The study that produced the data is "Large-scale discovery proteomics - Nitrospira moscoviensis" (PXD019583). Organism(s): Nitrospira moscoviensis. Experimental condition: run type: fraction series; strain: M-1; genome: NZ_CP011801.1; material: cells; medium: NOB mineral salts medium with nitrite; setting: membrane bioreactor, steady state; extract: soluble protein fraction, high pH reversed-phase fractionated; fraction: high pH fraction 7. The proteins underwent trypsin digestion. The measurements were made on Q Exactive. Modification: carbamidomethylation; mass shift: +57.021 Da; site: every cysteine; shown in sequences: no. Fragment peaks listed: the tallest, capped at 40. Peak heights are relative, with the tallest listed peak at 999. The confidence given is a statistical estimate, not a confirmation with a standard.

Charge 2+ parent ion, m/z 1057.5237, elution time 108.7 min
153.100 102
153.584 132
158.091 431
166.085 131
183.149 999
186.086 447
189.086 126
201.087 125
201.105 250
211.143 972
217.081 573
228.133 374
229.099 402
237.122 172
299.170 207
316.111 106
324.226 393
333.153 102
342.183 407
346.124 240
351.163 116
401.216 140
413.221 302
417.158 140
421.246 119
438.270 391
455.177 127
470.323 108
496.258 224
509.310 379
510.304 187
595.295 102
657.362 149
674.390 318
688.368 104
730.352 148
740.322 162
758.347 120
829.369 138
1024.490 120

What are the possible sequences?
TDEAPMLATYSFLPIINAF
Match probability: 99%

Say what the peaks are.
166.09 (y1), 189.09 (a2), 217.08 (b2), 237.12 (y2), 299.17 (int(INA)), 316.11 (int(DEA)), 324.23 (int(LPI)), 333.15 (y3-18), 342.18 (int(PML)), 346.12 (b3), 351.16 (y3), 413.22 (int(APML)), 417.16 (b4), 438.27 (int(PIIN)), 657.36 (y6-17), 674.39 (y6), 740.32 (b7-18), 758.35 (b7), 829.37 (b8)

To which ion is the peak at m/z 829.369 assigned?
The peak at m/z 829.369 belongs to b8, i.e. the first 8 residues (TDEAPMLA), charge 1+.

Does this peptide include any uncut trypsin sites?
Zero.

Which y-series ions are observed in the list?
y1, y2, y3 and y6.